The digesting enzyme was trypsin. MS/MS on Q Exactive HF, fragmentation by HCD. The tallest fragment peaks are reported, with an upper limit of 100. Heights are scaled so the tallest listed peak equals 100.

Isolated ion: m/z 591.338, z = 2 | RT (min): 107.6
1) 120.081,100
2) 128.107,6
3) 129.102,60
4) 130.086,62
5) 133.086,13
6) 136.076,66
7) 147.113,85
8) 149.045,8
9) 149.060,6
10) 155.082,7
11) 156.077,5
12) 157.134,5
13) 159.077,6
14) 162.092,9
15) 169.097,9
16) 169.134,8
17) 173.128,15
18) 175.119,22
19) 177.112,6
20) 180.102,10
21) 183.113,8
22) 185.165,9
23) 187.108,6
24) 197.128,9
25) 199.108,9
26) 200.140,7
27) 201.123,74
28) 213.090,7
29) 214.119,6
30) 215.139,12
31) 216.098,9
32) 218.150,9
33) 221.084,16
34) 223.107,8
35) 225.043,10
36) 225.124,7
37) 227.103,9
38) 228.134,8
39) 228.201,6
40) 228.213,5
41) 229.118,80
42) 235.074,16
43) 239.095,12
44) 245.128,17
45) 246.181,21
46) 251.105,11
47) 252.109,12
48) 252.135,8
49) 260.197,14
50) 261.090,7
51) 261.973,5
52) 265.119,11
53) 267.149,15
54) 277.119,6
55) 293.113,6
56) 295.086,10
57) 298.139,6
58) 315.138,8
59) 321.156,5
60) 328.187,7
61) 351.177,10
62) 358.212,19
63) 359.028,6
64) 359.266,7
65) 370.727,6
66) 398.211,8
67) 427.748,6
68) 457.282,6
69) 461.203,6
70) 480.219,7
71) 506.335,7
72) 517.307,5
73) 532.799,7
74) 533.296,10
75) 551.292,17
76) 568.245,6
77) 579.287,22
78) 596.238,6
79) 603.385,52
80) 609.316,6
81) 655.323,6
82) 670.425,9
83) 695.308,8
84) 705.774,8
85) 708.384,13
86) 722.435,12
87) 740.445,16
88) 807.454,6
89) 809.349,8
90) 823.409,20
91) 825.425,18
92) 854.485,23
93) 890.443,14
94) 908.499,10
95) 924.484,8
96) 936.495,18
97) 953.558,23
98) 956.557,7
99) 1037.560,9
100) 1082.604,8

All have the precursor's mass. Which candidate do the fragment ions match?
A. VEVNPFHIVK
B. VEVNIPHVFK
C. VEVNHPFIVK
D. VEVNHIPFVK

Best fit: C

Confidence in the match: high, 99%
Annotated peaks:
- 120.081: Imm-F
- 129.102: y(1)-18
- 130.086: y(1)-17
- 147.113: y(1)
- 201.123: a(2)
- 214.119: internal VN
- 229.118: b(2)
- 245.128: internal PF
- 246.181: y(2)
- 252.109: internal NH
- 328.187: b(3)
- 351.177: internal VNH
- 358.212: internal PFI
- 359.266: y(3)
- 370.727: y(6)^2
- 427.748: y(7)^2
- 457.282: internal PFIV
- 480.219: internal EVNH
- 506.335: y(4)
- 532.799: y(9)-18^2
- 533.296: y(9)-17^2
- 551.292: a(5)
- 579.287: b(5)
- 603.385: y(5)
- 740.445: y(6)
- 823.409: b(7)
- 854.485: y(7)
- 908.499: a(8)
- 936.495: b(8)
- 953.558: y(8)
- 1082.604: y(9)